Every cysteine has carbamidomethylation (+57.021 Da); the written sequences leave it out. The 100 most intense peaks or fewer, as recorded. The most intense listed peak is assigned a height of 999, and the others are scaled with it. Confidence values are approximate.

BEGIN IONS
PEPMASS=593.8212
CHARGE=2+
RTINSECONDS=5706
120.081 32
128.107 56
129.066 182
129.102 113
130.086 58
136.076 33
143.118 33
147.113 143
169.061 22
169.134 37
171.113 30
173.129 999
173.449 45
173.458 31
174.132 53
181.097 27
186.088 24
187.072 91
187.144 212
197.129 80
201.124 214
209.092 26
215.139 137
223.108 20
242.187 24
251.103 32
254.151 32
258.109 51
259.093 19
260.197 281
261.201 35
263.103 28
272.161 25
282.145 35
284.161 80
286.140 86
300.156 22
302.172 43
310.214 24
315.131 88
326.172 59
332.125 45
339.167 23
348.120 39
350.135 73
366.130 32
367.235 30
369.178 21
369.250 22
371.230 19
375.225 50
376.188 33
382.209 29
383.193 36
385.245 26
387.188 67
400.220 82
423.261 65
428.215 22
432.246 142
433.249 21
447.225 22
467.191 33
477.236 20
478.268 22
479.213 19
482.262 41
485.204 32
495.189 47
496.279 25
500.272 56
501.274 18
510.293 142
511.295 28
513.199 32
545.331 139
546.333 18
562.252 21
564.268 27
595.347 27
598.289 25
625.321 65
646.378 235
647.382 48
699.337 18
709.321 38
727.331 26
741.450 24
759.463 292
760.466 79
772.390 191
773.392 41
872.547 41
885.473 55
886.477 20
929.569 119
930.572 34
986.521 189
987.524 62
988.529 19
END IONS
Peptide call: TVTLFDSYIK
Est. probability: 0.99
Competing matches: none
Modified residues: none
Molecular formula: C56H87N11O17
Monoisotopic mass: 1185.6281 Da
Mass error: -0.2 ppm
Explained intensity: 47%
Bonds covered: 8 of 9
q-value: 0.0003
Source protein: Phosphoglycerate kinase (pgk, Q8RFN7)
Protein positions: 303-312
Measured neutral mass: 1185.628 Da
Fragment annotation:
- imm F, 120.08
- y1-H2O, 129.10
- y1-NH3, 130.09
- imm Y, 136.08
- y1, 147.11
- a2, 173.13
- a2 M+1, 174.13
- b2, 201.12
- y2-H2O, 242.19
- y2, 260.20
- y2 M+1, 261.20
- b3-H2O, 284.16
- b3, 302.17
- internal FDS-H2O, 332.13
- internal DSY-H2O, 348.12
- internal FDS, 350.14
- internal DSY, 366.13
- internal LFD, 376.19
- y3, 423.26
- internal TLFD, 477.24
- internal DSYI, 479.21
- y4, 510.29
- y4 M+1, 511.30
- internal FDSY, 513.20
- y5, 625.32
- y6, 772.39
- y6 M+1, 773.39
- y7, 885.47
- y7 M+1, 886.48
- y8, 986.52
- y8 M+1, 987.52
- y8 M+2, 988.53
Looks chimeric with: GAEGILTLGDLK/2 at m/z 593.84, with b2 129.07, b3 258.11, b4 315.13, y3 375.23, b5 428.22, y4 432.25, y5 545.33, y6 646.38, y7 759.46, y8 872.55, y9 929.57

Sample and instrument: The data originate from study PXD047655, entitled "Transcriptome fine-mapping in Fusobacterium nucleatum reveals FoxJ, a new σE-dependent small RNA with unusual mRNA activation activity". The sample is from Fusobacterium nucleatum subsp. nucleatum ATCC 23726. Experimental condition: strain: ATCC 23726; material: cells; genome: NZ_CP028109.1. The proteins underwent trypsin digestion. Spectra were recorded on Orbitrap Fusion using HCD fragmentation.